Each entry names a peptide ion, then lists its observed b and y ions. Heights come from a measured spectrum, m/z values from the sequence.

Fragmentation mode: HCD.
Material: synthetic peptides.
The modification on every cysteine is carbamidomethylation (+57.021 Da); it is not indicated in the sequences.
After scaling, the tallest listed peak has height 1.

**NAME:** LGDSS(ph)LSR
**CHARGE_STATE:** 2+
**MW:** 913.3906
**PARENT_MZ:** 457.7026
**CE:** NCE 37
#peak_mz, intensity, Ion
171.113, 0.51, b2
175.119, 1.00, y1
373.172, 0.03, b4
375.235, 0.10, y3
801.314, 0.10, y7

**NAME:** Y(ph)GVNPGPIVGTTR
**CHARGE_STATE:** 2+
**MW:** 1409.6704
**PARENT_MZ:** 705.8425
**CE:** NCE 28
#peak_mz, intensity, Ion
175.119, 0.01, y1
276.167, 0.01, y2
301.058, 0.07, b2
372.224, 0.03, y7++
377.214, 0.01, y3
400.127, 0.14, b3
400.735, 0.02, y8++
434.236, 0.15, y4
449.261, 0.20, y9++
506.283, 0.15, y10++
514.170, 0.11, b4
533.304, 0.09, y5
611.223, 0.01, b5
668.244, 0.04, b6
743.441, 0.18, y7
800.462, 0.11, y8
878.381, 0.02, b8
897.515, 1.00, y9
977.449, 0.02, b9
1011.558, 0.11, y10

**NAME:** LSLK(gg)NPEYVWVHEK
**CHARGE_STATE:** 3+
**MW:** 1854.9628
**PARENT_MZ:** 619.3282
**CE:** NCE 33
#peak_mz, intensity, Ion
147.113, 0.09, y1
201.123, 0.27, b2
276.155, 0.13, y2
349.685, 0.06, y5++
384.224, 0.03, b6++
399.219, 0.04, y6++
413.214, 0.89, y3
448.745, 0.04, b7++
480.751, 0.03, y7++
512.283, 0.44, y4
530.277, 0.02, b8++
556.345, 0.14, b4
593.798, 0.14, y9++
670.388, 0.38, b5
698.362, 1.00, y5
771.889, 0.04, y11++
797.430, 0.53, y6
828.431, 0.04, y12++
871.947, 0.03, y13++
896.484, 0.19, b7
960.494, 0.69, y7
1059.547, 0.07, b8
1089.536, 0.09, y8
1158.615, 0.03, b9
1186.589, 0.36, y9
1300.632, 0.12, y10

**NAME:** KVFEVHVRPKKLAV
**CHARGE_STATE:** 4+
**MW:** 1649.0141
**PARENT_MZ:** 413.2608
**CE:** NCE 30
#peak_mz, intensity, Ion
118.086, 0.66, y1
189.123, 0.28, y2
228.171, 0.07, b2
302.207, 0.04, y3
328.229, 0.04, y6++
349.898, 0.58, y9+++
370.708, 0.03, b6++
375.239, 0.08, b3
382.921, 0.50, y10+++
406.279, 0.15, y7++
425.935, 0.04, y11+++
455.813, 0.69, y8++
474.958, 0.85, y12+++
487.973, 0.05, b12+++
504.282, 0.15, b4
507.980, 0.41, y13+++
511.652, 0.14, b13+++
524.343, 1.00, y9++
573.877, 0.61, y10++
603.350, 0.07, b5
610.867, 0.12, b10++
638.398, 0.99, y11++
655.450, 0.08, y6
674.914, 0.04, b11++
711.933, 0.95, y12++
811.551, 0.08, y7
910.620, 0.07, y8
1047.679, 0.04, y9

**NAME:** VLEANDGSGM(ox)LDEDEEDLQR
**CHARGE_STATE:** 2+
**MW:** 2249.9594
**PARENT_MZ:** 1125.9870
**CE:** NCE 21
#peak_mz, intensity, Ion
175.119, 0.60, y1
213.160, 0.20, b2
303.178, 0.60, y2
342.202, 0.40, b3
413.239, 0.40, b4
416.262, 0.40, y3
527.282, 0.40, b5
531.289, 0.60, y4
642.309, 0.80, b6
660.331, 0.40, y5
786.363, 0.20, b8
789.374, 0.40, y6
904.401, 0.40, y7
919.871, 0.40, y16++
955.389, 1.00, y17++
990.420, 0.20, b10
1019.911, 0.80, y18++
1033.443, 0.40, y8
1103.504, 0.40, b11
1148.470, 0.60, y9
1261.554, 0.40, y10
1465.611, 0.40, y12
1609.665, 0.40, y14
1724.692, 0.20, y15

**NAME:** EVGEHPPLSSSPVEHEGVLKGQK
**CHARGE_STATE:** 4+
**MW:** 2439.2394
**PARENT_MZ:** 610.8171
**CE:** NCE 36
#peak_mz, intensity, Ion
147.113, 0.40, y1
229.118, 0.16, b2
332.193, 0.56, y3
440.914, 0.21, y12+++
460.288, 0.31, y4
498.285, 0.34, y9++
552.241, 0.11, b5
562.807, 0.31, y10++
573.372, 0.21, y5
612.341, 0.20, y11++
630.342, 0.23, y18+++
660.867, 1.00, y12++
704.383, 0.17, y13++
729.462, 0.41, y7
747.899, 0.23, y14++
791.415, 0.34, y15++
847.957, 0.10, y16++
858.504, 0.28, y8
896.484, 0.21, y17++
945.010, 0.28, y18++
995.563, 0.36, y9
1320.727, 0.10, y12

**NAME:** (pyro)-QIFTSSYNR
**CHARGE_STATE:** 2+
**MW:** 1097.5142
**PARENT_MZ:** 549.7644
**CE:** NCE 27
#peak_mz, intensity, Ion
175.119, 0.05, y1
225.123, 0.03, b2
289.162, 0.09, y2
364.172, 0.08, y6++
372.192, 0.22, b3
437.706, 0.14, y7++
452.225, 0.20, y3
473.239, 0.30, b4
539.257, 0.53, y4
560.271, 0.02, b5
626.289, 1.00, y5
727.337, 0.58, y6
874.405, 0.05, y7